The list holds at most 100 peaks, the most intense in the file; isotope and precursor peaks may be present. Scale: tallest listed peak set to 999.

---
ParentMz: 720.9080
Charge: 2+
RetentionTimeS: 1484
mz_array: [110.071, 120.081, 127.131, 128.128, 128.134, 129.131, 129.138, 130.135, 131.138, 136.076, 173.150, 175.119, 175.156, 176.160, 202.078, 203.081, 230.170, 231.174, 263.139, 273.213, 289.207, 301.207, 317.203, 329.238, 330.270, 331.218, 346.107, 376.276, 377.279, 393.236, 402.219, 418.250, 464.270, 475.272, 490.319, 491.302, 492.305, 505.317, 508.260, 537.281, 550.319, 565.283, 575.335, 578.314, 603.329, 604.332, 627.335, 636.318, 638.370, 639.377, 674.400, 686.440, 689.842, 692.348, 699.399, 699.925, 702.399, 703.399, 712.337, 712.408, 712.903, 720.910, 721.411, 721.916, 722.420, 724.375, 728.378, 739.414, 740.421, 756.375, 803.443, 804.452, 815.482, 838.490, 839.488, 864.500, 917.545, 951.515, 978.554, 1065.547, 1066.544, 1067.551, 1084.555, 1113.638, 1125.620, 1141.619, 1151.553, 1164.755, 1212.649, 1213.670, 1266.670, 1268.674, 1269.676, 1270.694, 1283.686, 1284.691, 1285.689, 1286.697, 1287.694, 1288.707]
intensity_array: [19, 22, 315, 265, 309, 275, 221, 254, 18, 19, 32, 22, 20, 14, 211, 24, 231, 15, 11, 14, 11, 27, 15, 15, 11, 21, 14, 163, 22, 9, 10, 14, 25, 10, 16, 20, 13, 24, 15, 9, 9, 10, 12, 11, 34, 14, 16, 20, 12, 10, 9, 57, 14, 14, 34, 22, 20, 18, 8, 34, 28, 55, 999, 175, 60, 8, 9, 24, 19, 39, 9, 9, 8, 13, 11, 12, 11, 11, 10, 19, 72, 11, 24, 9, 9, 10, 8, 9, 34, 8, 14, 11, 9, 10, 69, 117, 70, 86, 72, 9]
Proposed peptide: [TMT6plex]-STGQVTFDK[TMT6plex]
Estimated probability: 0.99
Mods: a TMT 6/10/11-plex tag on the N-terminus and a TMT 6/10/11-plex tag on K9 | Monoisotopic mass: 1439.8026 Da | Precursor mass error: -0.8 ppm | Matched intensity: 66% | Bonds covered: 8 of 8 | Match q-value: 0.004 | Protein match: TonB-dependent receptor (EU348_04870, A0A411DJK7) | Residues: 65-73 | Order not fixed by the main ion series: none
Peak annotations:
120.08: imm(F)
127.13: reporter
128.13: reporter
128.13: reporter
129.13: reporter
129.14: reporter
130.14: reporter
131.14: reporter
230.17: intact tag
231.17: intact tag isotope
289.21: a1
317.20: b1
376.28: y1
377.28: y1 isotope
418.25: b2
475.27: b3
491.30: y2
492.31: y2 isotope
575.34: a4
603.33: b4
604.33: b4 isotope
638.37: y3
639.38: y3 isotope
674.40: a5
702.40: b5
703.40: b5 isotope
720.91: precursor++
721.41: y4-H2O
722.42: y4-H2O isotope
739.41: y4
740.42: y4 isotope
803.44: b6
804.45: b6 isotope
838.49: y5
839.49: y5 isotope
1065.55: b8

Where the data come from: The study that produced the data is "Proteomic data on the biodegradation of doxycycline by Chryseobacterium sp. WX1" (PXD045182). The analysed material came from Chryseobacterium sp. P567. Sample conditions: strain: WX1; material: cells; time: 24 h; medium: doxycycline degradation medium. Enzyme used for proteolysis: trypsin. These are HCD spectra acquired on Orbitrap Exploris 480.